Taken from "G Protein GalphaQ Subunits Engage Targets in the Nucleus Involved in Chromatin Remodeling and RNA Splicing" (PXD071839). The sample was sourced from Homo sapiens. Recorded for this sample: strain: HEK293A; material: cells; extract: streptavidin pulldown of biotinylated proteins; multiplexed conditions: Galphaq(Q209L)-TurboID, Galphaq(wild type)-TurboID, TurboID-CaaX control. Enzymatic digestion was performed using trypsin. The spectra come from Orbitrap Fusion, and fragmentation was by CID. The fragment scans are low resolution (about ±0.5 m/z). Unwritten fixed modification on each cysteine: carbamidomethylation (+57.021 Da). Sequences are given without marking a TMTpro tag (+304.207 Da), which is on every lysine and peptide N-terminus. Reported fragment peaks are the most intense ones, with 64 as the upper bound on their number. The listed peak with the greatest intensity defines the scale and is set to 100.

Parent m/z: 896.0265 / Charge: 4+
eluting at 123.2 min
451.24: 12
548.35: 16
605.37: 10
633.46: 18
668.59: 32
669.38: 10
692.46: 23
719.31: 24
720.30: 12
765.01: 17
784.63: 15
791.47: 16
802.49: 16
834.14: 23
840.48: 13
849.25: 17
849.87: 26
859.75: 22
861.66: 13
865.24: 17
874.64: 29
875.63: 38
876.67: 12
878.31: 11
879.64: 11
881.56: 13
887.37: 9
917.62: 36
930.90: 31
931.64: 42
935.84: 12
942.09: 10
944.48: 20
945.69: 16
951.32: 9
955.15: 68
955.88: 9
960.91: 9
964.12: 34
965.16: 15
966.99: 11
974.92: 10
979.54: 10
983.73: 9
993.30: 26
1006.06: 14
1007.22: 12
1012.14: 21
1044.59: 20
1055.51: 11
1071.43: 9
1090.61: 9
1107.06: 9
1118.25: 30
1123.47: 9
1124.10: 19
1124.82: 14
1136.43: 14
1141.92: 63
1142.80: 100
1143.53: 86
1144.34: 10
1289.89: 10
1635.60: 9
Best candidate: LEGDIKAPSLDIKGPEVDVSGPK (prob. 0.99)
Modified residues: only the fixed ones | Explained intensity: 34% | Cleavages seen: 11 of 22 | Taxon: Homo sapiens | Measured neutral mass: 3580.077 Da | Stretches of unproven order: E2-D4, I5-A7, P8-L10, I12-E16, V17-D18
Ion assignments: {"y1": 451.24, "y2": 548.35, "y3": 605.37, "b7++": 668.59, "y4": 692.46, "b4": 719.31, "b4 M+1": 720.30, "y5": 791.47, "b16+++": 859.75, "b11++": 874.64, "y12++": 917.62, "b12++ or b18+++": 930.90, "y19+++": 955.15, "b19+++": 964.12, "y13++": 974.92, "y20+++ or b20+++": 993.30, "b22+++": 1044.59, "y22+++": 1055.51, "y16++": 1124.10}